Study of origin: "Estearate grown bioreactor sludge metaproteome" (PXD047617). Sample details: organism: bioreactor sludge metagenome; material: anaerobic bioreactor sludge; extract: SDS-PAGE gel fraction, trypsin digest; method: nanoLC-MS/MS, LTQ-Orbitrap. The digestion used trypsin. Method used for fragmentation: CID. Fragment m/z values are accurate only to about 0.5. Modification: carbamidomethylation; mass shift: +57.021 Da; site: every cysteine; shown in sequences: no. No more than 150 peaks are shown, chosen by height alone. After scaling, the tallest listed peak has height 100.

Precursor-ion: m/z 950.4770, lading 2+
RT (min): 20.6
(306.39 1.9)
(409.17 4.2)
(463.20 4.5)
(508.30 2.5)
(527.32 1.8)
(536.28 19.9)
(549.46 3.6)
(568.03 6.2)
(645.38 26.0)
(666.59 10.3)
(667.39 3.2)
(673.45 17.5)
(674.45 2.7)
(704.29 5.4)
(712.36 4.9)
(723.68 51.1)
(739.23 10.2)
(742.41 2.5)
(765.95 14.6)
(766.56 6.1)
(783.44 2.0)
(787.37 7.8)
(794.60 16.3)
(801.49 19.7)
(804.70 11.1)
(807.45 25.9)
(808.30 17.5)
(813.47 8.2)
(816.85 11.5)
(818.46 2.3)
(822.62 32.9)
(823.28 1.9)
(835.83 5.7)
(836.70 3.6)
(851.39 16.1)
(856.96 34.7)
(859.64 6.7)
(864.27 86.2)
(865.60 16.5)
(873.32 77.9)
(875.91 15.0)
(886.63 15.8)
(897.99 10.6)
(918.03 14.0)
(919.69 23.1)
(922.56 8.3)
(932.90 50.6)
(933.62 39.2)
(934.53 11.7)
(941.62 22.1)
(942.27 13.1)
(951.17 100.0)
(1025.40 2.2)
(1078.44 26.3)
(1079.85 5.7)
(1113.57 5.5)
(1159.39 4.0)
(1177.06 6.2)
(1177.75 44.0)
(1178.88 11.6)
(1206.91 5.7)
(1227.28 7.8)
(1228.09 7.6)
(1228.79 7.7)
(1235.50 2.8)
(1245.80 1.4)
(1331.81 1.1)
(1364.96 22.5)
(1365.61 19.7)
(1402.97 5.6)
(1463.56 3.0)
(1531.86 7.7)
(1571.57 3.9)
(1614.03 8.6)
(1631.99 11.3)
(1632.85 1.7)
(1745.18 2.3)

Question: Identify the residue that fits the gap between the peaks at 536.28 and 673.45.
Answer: Measured gap 137.17 versus residue mass 137.06: a match to histidine (H).

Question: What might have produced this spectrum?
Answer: GIEHVHGGYQVGPAQTLH - 0.99

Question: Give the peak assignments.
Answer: 666.59: y6, 723.68: y7, 822.62: y8, 1113.57: y10, 1364.96: y13, 865.60: y16^2+, 536.28: b5, 673.45: b6, 787.37: b8, 1078.44: b10, 1177.75: b11, 1331.81: b13, 1402.97: b14, 765.95: b15^2+, 1631.99: b16, 816.85: b16^2+, 1745.18: b17, 873.32: b17^2+, 804.70: y8-H2O, 712.36: b7-H2O, 1614.03: b16-H2O, 409.17: a4, 508.30: a5, 941.62: prec-H2O^2+, 667.39: y6 isotope, 674.45: b6 isotope, 1178.88: b11 isotope, 1632.85: b16 isotope